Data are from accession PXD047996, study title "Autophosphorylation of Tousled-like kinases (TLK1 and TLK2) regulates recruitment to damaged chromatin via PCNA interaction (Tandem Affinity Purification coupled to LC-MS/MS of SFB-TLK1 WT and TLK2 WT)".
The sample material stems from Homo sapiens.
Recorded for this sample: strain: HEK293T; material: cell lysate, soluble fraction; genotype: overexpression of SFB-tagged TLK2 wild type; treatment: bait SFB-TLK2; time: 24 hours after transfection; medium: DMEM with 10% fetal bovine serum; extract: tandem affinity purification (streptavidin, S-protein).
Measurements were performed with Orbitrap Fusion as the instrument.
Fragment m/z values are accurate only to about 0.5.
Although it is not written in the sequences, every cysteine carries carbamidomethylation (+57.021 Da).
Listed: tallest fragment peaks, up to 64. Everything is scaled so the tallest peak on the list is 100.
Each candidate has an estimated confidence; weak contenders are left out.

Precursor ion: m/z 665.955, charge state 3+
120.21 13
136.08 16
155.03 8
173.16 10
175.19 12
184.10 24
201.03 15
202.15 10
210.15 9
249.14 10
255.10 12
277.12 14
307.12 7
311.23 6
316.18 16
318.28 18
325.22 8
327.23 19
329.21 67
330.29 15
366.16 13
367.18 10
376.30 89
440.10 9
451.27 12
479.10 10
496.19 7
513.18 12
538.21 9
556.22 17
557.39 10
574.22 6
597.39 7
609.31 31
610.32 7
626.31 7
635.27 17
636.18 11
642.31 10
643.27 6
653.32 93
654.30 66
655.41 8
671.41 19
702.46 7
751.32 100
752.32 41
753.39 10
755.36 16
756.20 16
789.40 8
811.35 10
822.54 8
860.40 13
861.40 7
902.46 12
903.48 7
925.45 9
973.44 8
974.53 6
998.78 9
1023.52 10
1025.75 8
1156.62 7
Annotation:
  751.32 y7
  653.32 y7-H3PO4
  376.30 y7++
  329.21 y3
  654.30 y6
  752.32 y7 M+1
  327.23 y7-H3PO4++
  556.22 y6-H3PO4
  136.08 Imm-Y
  755.36 b6
  316.18 b3
  201.03 b2
  120.21 Imm-F
  451.27 a4
  175.19 y1
  902.46 b7
  173.16 a2
  1023.52 y11
  479.10 b4 or y4-NH3
  925.45 y11-H3PO4
  973.44 b8
  655.41 y6 M+1
  822.54 y8
  496.19 y4
  626.31 b5
  1156.62 b11-H2O
  903.48 b7 M+1
  597.39 y5
  311.23 y3-H2O
Sequence: ISDYFEFAGGSAPGTS[Phospho]PGR
Certainty: 0.95
Molecular formula: C85H123N22O32P
Calculated mass: 1994.8411 Da
Matched intensity: 64%
Bond coverage: 13 of 18
Precursor neutral mass: 1994.843 Da
Order not shown by the fragments: I1-S2, Y4-F5, G9-S11, P17-G18